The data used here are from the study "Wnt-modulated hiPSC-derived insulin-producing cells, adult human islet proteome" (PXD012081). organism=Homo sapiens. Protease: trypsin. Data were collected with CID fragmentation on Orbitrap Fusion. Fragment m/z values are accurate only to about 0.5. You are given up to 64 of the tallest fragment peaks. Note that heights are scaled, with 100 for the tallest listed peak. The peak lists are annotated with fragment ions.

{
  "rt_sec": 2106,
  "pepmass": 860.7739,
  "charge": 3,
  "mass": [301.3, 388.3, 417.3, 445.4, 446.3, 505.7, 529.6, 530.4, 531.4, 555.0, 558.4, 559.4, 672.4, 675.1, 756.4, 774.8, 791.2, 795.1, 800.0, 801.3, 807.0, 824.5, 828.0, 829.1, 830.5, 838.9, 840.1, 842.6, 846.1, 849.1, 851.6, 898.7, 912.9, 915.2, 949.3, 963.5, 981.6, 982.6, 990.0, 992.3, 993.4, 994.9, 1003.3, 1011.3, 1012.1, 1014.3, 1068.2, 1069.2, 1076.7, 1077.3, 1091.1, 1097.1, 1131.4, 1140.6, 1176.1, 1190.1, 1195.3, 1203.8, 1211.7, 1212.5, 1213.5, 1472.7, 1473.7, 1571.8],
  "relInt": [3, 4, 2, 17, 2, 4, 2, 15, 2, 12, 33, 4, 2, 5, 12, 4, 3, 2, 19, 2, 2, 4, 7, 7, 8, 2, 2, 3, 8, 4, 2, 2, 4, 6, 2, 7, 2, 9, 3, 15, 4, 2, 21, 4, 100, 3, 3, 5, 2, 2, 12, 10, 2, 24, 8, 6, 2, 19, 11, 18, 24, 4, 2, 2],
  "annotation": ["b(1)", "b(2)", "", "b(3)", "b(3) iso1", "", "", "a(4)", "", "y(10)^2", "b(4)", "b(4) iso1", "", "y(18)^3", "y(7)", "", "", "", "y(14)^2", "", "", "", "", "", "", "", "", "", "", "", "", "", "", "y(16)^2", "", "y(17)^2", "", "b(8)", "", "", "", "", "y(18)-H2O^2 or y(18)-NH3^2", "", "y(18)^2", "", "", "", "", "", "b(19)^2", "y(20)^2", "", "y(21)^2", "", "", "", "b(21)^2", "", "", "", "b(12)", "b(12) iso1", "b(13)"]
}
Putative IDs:
#1 [TMT6plex]-ASGLPPTESNC[Carbamidomethyl]EVPRPSTAPQR: almost certain
Chemical formula: C105[13C]4H179N32[15N]O37S
Calculated mass: 2579.2965 Da
Share of listed intensity explained: 64%
Cleavages seen: 12 of 21
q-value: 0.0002
Source protein: Serine/threonine-protein kinase MARK2 (MARK2, Q7KZI7)
Neutral mass: 2579.300 Da
Residues the ladder does not order: T7-E8, S9-E12, P14-R15, P16-A19, P20-Q21